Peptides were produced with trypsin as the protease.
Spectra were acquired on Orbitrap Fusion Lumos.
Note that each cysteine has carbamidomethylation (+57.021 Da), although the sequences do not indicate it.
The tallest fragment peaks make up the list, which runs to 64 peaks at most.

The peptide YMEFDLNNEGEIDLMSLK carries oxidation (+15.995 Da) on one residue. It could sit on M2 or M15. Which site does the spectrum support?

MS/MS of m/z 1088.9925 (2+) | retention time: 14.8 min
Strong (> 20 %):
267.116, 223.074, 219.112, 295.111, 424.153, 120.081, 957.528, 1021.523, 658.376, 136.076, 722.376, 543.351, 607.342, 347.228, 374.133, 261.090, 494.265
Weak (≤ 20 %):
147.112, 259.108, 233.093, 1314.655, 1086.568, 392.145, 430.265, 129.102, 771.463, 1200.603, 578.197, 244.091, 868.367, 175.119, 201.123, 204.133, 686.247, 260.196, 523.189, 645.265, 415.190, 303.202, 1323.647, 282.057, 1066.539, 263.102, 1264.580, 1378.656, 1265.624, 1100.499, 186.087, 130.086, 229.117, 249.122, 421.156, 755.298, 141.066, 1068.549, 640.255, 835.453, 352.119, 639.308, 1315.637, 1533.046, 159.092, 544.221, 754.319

The site that agrees with b2 at 295.111, b3 at 424.153 and y9 at 1021.523 is M15 and not M2. Modified at M15: YMEFDLNNEGEIDLM(+15.99)SLK.

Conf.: 99%
Fragment annotation: 120.081 is imm F, 129.102 is y1-18, 130.086 is y1-17, 136.076 is imm Y, 147.112 is y1, 201.123 is int. SL, 229.117 is int. DL, 233.093 is int. ME-28, 244.091 is int. NE, 260.196 is y2, 261.090 is int. ME, 263.102 is int. FD, 267.116 is a2, 295.111 is b2, 347.228 is y3, 374.133 is int. EFD-18, 392.145 is int. EFD, 424.153 is b3, 430.265 is y4-64, 494.265 is y4, 523.189 is int. MEFD, 543.351 is y5-64, 607.342 is y5, 658.376 is y6-64, 686.247 is b5, 722.376 is y6, 771.463 is y7-64, 835.453 is y7, 957.528 is y9-64, 1021.523 is y9, 1086.568 is y10-64, 1200.603 is y11-64, 1314.655 is y12-64, 1378.656 is y12